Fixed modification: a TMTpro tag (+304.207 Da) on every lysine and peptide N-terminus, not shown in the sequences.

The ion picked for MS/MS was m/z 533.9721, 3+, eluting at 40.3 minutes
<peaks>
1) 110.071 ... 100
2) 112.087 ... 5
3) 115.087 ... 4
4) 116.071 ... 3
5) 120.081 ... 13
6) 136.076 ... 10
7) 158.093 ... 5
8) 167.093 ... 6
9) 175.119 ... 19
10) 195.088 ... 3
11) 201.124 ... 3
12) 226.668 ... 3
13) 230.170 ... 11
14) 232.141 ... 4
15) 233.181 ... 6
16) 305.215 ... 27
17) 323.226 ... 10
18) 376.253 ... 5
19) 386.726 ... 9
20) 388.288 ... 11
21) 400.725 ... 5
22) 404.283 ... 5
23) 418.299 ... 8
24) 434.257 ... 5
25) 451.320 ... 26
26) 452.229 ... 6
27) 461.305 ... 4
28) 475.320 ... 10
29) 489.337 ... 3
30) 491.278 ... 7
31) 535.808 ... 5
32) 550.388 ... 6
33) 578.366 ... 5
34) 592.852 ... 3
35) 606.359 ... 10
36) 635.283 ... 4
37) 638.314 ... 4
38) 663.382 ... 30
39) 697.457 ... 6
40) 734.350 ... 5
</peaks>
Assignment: LGMGHCFVK
Conf.: 0.99
Lower-ranked matches: none found
PTMs: only the fixed ones
Elemental formula: C60[13C]14H120N14[15N]4O16S2
Calculated mass: 1598.8922 Da
Error: +1.4 ppm
Matched intensity: 63%
Measured neutral mass: 1598.894 Da
Peak labels: 110.071 [imm(H)] | 120.081 [imm(F)] | 167.093 [internal-GH-CO] | 195.088 [internal-GH] | 305.215 [intact tag] | 400.725 [b_5++] | 418.299 [b_1+] | 451.320 [y_1+] | 452.229 [b_6++] | 475.320 [b_2+] | 550.388 [y_2+] | 578.366 [a_3+] | 606.359 [b_3+] | 663.382 [b_4+] | 697.457 [y_3+]

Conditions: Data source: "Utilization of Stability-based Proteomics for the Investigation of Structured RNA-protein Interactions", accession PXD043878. Organism(s): Homo sapiens. Digestion enzyme: trypsin. The instrument was Orbitrap Exploris 480, and the fragmentation method was HCD.